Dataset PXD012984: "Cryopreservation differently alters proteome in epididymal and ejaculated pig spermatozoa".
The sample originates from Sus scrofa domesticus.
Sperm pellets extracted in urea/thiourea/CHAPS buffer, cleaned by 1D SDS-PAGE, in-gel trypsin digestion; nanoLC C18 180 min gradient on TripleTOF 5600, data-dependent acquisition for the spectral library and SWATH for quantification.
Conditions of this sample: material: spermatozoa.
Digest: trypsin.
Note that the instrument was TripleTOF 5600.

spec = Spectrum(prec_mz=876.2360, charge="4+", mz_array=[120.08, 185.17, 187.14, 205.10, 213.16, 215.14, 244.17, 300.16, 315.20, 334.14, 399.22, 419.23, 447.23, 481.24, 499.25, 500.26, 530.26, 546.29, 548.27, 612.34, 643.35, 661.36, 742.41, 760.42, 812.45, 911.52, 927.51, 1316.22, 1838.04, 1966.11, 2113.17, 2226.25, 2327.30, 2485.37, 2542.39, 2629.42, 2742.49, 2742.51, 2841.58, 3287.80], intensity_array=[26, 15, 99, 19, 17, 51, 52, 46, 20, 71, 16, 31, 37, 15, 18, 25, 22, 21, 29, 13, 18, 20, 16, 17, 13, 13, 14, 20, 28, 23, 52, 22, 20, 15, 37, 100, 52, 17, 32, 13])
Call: TLFGEIVLSGGTTLFQGLDDRLLKELEQLAPK (99%)
Modified residues: none
Matched intensity: 84%
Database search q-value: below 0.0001
Source protein: Actin related protein T2 (ACTRT2, A0A8D0S6Y1)
Position in protein: 294-325
Protein's organism: Sus scrofa
Order not fixed by the main ion series: T1-L2, F3-G4, G11-T12, G17-K24, E25-L29, P31-K32
What each peak is: 120.08 F immonium; 185.17 int(IV-CO); 187.14 a2; 205.10 int(FG); 213.16 int(IV); 215.14 b2; 244.17 y2; 300.16 int(GEI); 315.20 y3; 334.14 int(FGE); 399.22 int(GEIV); 419.23 b4; 447.23 int(LFGE); 530.26 b5-H2O; 548.27 b5; 643.35 b6-H2O; 661.36 b6; 742.41 b7-H2O; 760.42 b7; 927.51 y8; 1838.04 y16; 1966.11 y17; 2113.17 y18; 2226.25 y19; 2327.30 y20; 2485.37 y22; 2542.39 y23; 2629.42 y24; 2742.51 y25; 2841.58 y26; 3287.80 y30